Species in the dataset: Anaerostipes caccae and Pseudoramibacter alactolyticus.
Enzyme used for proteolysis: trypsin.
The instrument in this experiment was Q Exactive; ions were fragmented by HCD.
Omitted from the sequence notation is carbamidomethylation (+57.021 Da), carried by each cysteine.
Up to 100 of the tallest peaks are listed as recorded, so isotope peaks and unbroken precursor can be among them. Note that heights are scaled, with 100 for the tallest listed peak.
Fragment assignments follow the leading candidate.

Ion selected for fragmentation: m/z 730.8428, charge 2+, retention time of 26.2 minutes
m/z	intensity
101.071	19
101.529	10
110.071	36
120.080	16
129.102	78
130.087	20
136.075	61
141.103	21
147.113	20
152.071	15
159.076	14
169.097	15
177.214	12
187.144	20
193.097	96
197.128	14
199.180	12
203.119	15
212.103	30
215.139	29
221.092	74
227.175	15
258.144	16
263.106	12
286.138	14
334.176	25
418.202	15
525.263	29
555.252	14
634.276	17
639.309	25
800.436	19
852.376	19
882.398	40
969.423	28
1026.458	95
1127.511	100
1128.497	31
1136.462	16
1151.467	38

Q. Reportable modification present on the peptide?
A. Modifications to report: none.

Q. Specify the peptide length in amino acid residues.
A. It contains 13 residues.

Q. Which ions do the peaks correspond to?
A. y1 (147.113), y4 (525.263), y5 (639.309), y7 (882.398), y8 (969.423), y9 (1026.458), y10 (1127.511), b2 (221.092), b3 (334.176), y1-H2O (129.102), y1-NH3 (130.087), y2-NH3 (258.144), y10-H2O^2 (555.252), a2 (193.097), TG internal (159.076), IT-CO internal (187.144), IT-H2O internal (197.128), IT internal (215.139), imm. Q (101.071), imm. Y (136.075)

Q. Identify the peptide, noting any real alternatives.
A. GYITGSGWNSYQK
How sure: 0.99

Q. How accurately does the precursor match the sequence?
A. m/z (calc) = 730.8439; error = -1.5 ppm.

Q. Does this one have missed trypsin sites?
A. It has none.

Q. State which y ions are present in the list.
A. y1, y4, y5, y7, y8, y9 and y10.

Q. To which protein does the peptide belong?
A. Phosphoribosylaminoimidazole-succinocarboxamide synthase (purC, E6MEE7, Pseudoramibacter alactolyticus), residues 115 to 127.